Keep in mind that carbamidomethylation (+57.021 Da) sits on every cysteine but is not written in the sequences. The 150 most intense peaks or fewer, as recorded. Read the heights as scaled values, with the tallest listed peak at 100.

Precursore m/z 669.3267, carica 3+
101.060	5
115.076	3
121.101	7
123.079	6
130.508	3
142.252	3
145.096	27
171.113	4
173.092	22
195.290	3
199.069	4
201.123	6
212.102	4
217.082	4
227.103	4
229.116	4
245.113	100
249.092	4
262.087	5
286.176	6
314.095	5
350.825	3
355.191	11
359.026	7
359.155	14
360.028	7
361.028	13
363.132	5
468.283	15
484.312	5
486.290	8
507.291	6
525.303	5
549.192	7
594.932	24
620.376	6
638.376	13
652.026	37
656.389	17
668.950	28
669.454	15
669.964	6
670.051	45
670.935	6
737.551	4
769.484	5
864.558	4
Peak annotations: [(245.113, "y2 +PE"), (359.155, "y3 +N"), (173.092, "b2 +TA"), (286.176, "b3 +I"), (486.290, "b5 +SL"), (656.389, "b7 +LG"), (769.484, "b8 +L"), (227.103, "y2-H2O"), (355.191, "b4-H2O"), (468.283, "b5-H2O"), (638.376, "b7-H2O"), (864.558, "b9-H2O"), (145.096, "a2"), (171.113, "int(LG)"), (199.069, "int(SE-H2O)"), (201.123, "int(IS)"), (212.102, "int(NP)"), (217.082, "int(SE)"), (229.116, "int(LD)"), (249.092, "int(TM(ox))"), (262.087, "int(M(ox)N)"), (363.132, "int(TM(ox)N)")]
Best hit: TAISLLGLLDSEADTM(ox)NPE, 90%
Chemical formula: C84H140N20O34S
Mass error: +1.1 ppm
Intensity explained: 52%
Organism: Bacillus subtilis
Measured neutral mass: 2004.958 Da
Specificity: one end was not made by the enzyme
Order not shown by the fragments: T1-A2, S4-L5, L6-G7, L9-M16, P18-E19

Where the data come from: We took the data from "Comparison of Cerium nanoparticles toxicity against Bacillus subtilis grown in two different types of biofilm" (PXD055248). The origin of the sample is Bacillus subtilis. The study compares the proteome of Bacillus subtilis grown in two biofilm modes, pellicle biofilm and swarming, and the bacterial response to cerium oxide and SiO2 nanoparticles at high and low concentrations in each mode. Shotgun proteomics was used to find differences linked to growth mode, such as sporulation, and to nanoparticle exposure, such as iron homeostasis. Conditions of this sample: strain: NCIB3610. Digestion of the proteins employed trypsin. The data come from Q Exactive.